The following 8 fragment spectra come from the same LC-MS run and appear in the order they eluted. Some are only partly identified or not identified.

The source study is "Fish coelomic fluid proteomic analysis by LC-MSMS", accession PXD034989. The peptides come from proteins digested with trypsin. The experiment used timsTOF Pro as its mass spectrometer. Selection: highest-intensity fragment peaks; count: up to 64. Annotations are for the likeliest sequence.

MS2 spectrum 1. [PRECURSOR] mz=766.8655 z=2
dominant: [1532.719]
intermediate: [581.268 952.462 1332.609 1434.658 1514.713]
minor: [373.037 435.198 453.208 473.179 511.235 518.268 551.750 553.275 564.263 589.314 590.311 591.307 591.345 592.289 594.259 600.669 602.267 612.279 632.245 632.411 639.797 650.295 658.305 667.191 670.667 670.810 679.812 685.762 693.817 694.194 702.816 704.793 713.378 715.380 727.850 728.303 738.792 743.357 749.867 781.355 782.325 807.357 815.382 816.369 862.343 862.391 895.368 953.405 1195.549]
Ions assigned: {"518.268": "y4", "589.314": "y5 +A", "952.462": "y8 +PHE", "1195.549": "y11 +DGA", "1332.609": "y12 +H", "453.208": "b4", "581.268": "b6 +GA", "815.382": "b8 +PH", "551.750": "b11^2 +EAS", "693.817": "b13^2 +FH", "658.305": "y12-17^2", "435.198": "b4-18", "553.275": "a6", "1532.719": "precursor"}
Top hit: VTHDGAPHEASFHK
Chance of being right: 0.99

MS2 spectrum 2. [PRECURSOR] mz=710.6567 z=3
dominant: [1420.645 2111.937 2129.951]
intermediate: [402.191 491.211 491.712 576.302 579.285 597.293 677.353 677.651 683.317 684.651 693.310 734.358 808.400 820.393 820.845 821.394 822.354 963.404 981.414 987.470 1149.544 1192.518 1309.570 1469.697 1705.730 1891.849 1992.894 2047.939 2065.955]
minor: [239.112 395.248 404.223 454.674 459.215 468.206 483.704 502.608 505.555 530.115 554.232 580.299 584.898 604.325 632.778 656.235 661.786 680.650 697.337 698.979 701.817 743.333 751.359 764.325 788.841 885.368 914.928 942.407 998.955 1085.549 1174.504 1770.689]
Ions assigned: {"604.325": "y5", "751.359": "y6 +M[Oxidation]", "1149.544": "y10", "1309.570": "y11 +C[Carbamidomethyl]", "1891.849": "y17", "1992.894": "y18 +T", "239.112": "b2 +HT", "597.293": "b6", "734.358": "b7 +H", "821.394": "b8 +S", "981.414": "b9 +C[Carbamidomethyl]", "491.211": "b9^2", "820.845": "b15^2", "885.368": "b16^2 +E", "1085.549": "y10-64", "579.285": "b6-18", "402.191": "b8-18^2", "963.404": "b9-18", "2129.951": "precursor", "491.712": "b9^2 isotope"}
Top hit: HTALSSHSC[Carbamidomethyl]PTEAM[Oxidation]NELTK
Chance of being right: 0.99

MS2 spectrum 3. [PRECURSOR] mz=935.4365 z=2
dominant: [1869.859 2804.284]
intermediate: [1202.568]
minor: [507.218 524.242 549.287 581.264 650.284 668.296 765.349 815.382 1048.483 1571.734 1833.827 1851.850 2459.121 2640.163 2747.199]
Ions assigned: {"549.287": "y5", "1202.568": "y11", "1571.734": "y15", "524.242": "b6", "581.264": "b7 +G", "668.296": "b8 +S", "765.349": "b9 +P", "507.218": "b6-17", "650.284": "b8-18", "1869.859": "precursor"}
Top hit: GPSGPQGSPGPEC[Carbamidomethyl]ISDSLK
Chance of being right: 0.90

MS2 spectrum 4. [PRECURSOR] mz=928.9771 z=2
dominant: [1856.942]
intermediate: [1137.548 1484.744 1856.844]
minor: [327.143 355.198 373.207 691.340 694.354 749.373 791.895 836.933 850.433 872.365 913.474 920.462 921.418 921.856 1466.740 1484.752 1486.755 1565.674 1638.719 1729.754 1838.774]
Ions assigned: {"749.373": "y7", "850.433": "y8 +T", "1137.548": "y10 +WT", "694.354": "y12^2 +HL", "1484.752": "y13 +P", "373.207": "b4", "1466.740": "y13-18", "355.198": "b4-18", "920.462": "precursor-17^2", "1856.942": "precursor"}
Top hit: SVSVPHLWTTTEGTSVR
Chance of being right: 0.90

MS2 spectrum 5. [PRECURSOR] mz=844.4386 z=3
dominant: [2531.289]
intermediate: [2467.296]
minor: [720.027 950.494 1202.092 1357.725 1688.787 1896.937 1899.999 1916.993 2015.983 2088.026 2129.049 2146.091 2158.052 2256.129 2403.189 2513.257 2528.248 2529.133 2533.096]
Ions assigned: {"1357.725": "y12", "1899.999": "y17", "950.494": "y17^2", "2256.129": "y20 +NEL", "2403.189": "y21 +M[Oxidation]", "1202.092": "y21^2", "2015.983": "b17", "2158.052": "b19 +AA", "2531.289": "precursor"}
Top hit: KM[Oxidation]NELGEEVKPHFEAIFAAVQK
Chance of being right: 0.90

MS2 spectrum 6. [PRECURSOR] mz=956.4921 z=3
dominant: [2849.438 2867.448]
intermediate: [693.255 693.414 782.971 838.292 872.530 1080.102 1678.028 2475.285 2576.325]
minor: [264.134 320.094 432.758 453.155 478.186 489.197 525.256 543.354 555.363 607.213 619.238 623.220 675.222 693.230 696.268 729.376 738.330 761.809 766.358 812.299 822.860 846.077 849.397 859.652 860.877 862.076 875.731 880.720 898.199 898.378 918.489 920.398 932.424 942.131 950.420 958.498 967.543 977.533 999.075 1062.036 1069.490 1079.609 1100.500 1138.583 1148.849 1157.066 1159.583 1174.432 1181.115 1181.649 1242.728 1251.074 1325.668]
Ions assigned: {"555.363": "y5", "872.530": "y8 +GFL", "1242.728": "y11 +AWL", "782.971": "y14^2 +PKP", "1678.028": "y15 +I", "1079.609": "y19^2", "2475.285": "y22 +DDS", "2576.325": "y23 +T", "623.220": "b5", "1100.500": "b19^2", "1157.066": "b20^2 +L", "693.230": "b6-17", "264.134": "a2", "2867.448": "precursor", "1080.102": "y19^2 isotope"}
Top hit: QYTDDSYSTEIPKPAWLGFLGPIIR
Chance of being right: 0.90

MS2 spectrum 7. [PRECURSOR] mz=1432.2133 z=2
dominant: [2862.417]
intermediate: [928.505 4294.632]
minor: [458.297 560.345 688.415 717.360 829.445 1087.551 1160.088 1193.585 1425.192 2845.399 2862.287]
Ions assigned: {"458.297": "y4", "928.505": "y9", "829.445": "b8"}
Top hit: DVSLMGILGEADISYEEIPGSQTPTLK
Chance of being right: 0.60
Next best: anything else, 0.40

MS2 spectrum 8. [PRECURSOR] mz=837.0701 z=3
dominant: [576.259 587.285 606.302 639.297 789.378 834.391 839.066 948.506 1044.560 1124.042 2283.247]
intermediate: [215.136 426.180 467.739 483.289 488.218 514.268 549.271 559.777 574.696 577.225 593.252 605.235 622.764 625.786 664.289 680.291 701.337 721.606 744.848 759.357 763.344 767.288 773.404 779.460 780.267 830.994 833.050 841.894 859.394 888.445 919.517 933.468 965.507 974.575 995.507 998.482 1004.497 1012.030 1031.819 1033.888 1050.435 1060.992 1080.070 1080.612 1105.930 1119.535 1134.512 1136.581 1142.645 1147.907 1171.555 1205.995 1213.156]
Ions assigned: {"549.271": "y5", "664.289": "y6 +D", "834.391": "y8 +GL", "933.468": "y9 +V", "1004.497": "y10 +A", "559.777": "y11^2 +N", "763.344": "b6", "759.357": "y7-18"}
Top hit: NLYWADSVNSQINAVGLDSDATR
Chance of being right: 0.90